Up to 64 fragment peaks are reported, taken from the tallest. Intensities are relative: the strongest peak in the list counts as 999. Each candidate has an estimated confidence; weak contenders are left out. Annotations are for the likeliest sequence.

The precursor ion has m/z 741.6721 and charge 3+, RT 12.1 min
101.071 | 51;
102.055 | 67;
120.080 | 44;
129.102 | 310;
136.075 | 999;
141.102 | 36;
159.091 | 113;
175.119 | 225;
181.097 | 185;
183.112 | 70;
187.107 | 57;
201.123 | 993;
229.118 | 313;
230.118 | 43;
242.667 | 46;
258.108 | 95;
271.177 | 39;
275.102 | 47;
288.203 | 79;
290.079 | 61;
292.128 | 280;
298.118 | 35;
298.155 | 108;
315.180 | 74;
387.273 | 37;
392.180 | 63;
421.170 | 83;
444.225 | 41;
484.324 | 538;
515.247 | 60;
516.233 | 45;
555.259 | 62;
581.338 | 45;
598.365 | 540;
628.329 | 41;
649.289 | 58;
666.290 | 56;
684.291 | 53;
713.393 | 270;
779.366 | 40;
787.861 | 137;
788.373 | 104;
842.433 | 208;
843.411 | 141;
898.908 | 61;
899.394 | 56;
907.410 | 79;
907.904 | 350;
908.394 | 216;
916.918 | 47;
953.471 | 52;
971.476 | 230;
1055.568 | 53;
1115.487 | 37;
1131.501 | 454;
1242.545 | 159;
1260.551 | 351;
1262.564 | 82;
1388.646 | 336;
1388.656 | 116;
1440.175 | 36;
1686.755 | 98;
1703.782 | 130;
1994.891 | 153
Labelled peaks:
175.119	y1
288.203	y2
387.273	y3
484.324	y4
242.667	y4^2
598.365	y5
713.393	y6
842.433	y7
971.476	y8
1131.501	y9
1260.551	y10
1388.646	y11
787.861	y12^2
1703.782	y13
1994.891	y15
229.118	b2
392.180	b3
649.289	b5
271.177	y2-NH3
581.338	y5-NH3
953.471	y8-H2O
1242.545	y10-H2O
1686.755	y13-NH3
907.410	y14-H2O^2
907.904	y14-NH3^2
201.123	a2
258.108	int QE
290.079	int EC(cam)
292.128	int YQ
315.180	int WK
421.170	int YQE
444.225	int EWK
101.071	imm(Q)
102.055	imm(E)
136.075	imm(Y)
159.091	imm(W)
Candidate: DLYQEWKEC(cam)EEDNPVIR
Estimated probability: 99%
Other candidates: none
Modifications: carbamidomethylation on C9
Matched intensity: 78%
Measured neutral mass: 2221.994 Da

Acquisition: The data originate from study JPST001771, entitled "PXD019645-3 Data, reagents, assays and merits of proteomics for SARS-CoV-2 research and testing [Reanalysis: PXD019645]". Sample details: material: cells. The protein sample was treated with trypsin for digestion. Spectrometer: Orbitrap Fusion Lumos.